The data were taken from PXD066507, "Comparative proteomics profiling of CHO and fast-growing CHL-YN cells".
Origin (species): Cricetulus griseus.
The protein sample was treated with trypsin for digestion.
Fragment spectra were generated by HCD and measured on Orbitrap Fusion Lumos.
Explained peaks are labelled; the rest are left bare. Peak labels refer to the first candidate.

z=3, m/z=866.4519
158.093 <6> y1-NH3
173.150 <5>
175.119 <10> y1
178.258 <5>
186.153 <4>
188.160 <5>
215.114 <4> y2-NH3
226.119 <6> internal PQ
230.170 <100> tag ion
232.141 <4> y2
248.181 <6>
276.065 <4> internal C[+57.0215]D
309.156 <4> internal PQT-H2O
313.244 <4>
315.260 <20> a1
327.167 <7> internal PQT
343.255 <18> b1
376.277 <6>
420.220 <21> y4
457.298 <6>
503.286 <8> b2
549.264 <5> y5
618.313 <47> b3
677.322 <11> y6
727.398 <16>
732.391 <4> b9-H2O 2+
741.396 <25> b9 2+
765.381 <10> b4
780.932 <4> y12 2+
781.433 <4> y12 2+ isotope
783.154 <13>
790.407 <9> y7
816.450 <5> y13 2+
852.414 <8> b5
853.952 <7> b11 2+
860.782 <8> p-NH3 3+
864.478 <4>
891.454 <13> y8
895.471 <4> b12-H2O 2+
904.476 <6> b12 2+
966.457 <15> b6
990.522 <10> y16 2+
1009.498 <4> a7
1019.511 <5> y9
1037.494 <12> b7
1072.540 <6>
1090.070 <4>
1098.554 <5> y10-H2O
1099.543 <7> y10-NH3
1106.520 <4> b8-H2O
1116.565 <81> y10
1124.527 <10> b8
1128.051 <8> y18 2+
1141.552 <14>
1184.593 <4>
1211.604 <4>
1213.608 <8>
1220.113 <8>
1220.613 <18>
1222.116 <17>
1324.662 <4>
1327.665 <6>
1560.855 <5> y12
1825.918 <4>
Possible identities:
1. [+229.1629]-IC[+57.0215]DFSNASK[+229.1629]PQTIQESTGR, confident, 99%
Elemental formula: C104[13C]8H183N29[15N]2O37S
Monoisotopic mass: 2596.3321 Da
Bonds covered: 17 of 18
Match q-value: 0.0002
Measured neutral mass: 2596.334 Da